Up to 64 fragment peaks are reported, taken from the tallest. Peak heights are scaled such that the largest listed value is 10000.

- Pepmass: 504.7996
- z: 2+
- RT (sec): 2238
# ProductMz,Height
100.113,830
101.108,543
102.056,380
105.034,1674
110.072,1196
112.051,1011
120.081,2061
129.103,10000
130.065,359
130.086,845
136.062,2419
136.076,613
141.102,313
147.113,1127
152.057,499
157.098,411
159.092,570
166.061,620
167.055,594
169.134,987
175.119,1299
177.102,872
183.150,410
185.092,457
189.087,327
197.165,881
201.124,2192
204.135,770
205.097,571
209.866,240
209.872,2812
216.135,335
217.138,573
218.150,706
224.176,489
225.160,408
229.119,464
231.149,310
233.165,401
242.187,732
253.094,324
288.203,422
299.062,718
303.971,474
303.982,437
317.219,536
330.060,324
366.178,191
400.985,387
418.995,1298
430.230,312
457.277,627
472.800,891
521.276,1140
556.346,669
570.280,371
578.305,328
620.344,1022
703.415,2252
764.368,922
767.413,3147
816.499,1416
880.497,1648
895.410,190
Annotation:
m/z 101.108: a1+
m/z 120.081: immonium F
m/z 129.103: y1-H2O+
m/z 130.086: y1-NH3+
m/z 147.113: y1+
m/z 204.135: y2+
m/z 224.176: b2-H2O+
m/z 225.160: b2-NH3+
m/z 242.187: b2+
m/z 317.219: y3+
m/z 457.277: y5-CH4SO+
m/z 472.800: precursor-CH4SO++
m/z 521.276: y5+
m/z 556.346: y6-CH4SO+
m/z 620.344: y6+
m/z 703.415: y7-CH4SO+
m/z 767.413: y7+
m/z 816.499: y8-CH4SO+
m/z 880.497: y8+
Best match: KLFVGM(ox)LGK
Confidence: 99%
Chemical formula: C47H81N11O11S; Theoretical neutral mass: 1007.5838 Da; Precursor mass error: +0.9 ppm; Explained intensity: 49%; Bonds covered: 7 of 8; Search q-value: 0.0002; Order not shown by the fragments: G5-M6

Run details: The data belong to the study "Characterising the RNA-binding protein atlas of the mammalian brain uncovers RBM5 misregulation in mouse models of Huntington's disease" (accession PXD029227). Sample source (organism): Mus musculus. Conditions of this sample: material: brain hemisphere dissociated cells; genotype: wild type (R6/2 littermate); treatment: UV cross-linked (254 nm); extract: oligo(dT) pull-down of RNA-bound peptides; method: Q Exactive HF, C18 nanoLC, DDA. Proteolytic enzyme: trypsin. Precursor fragmentation: HCD.